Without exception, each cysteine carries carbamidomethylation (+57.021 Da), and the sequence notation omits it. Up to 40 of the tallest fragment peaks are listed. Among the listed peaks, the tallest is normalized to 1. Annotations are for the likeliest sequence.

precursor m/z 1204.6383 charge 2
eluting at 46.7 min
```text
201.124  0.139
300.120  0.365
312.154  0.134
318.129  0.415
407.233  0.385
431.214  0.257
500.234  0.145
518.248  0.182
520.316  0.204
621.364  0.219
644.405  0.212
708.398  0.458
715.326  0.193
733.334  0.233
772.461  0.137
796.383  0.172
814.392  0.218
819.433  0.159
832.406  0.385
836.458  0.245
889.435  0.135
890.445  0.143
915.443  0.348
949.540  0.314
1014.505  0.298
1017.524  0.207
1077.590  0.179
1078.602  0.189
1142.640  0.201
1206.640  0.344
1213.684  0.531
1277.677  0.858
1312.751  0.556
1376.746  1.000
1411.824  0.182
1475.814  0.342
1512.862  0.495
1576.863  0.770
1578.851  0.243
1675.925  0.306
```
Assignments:
201.124 → int LS
300.120 → b3-H2O+
318.129 → b3+
407.233 → y3+
431.214 → b4+
500.234 → b5-H2O+
518.248 → b5+
520.316 → y4+
621.364 → y5+
708.398 → y6+
715.326 → b7-H2O+
733.334 → b7+
772.461 → y7-CH4SO+
814.392 → b8-H2O+
819.433 → y7-NH3+
832.406 → b8+
836.458 → y7+
915.443 → b9-H2O+
949.540 → y8+
1014.505 → b10-H2O+
1077.590 → y9+
1078.602 → y9+ iso1
1142.640 → y10-CH4SO+
1206.640 → y10+
1213.684 → y11-CH4SO+
1277.677 → y11+
1312.751 → y12-CH4SO+
1376.746 → y12+
1411.824 → y13-CH4SO+
1475.814 → y13+
1512.862 → y14-CH4SO+
1576.863 → y14+
1675.925 → y15+
Peptide: TSELSSQVTVVAEQLQSTIM(+15.99)LK (prob. 99%)
PTMs: oxidation on M20
Formula: C102H178N26O38S
Matched intensity: 90%
Backbone bonds with an ion: 16 of 21
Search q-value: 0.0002

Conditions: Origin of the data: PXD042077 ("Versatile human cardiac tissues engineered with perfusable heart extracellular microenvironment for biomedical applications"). In terms of species, the sample is from Sus scrofa domesticus. The sample: material: decellularized heart extracellular matrix hydrogel. Enzyme: trypsin. Instrument used: Q Exactive HF. Fragmentation used: HCD.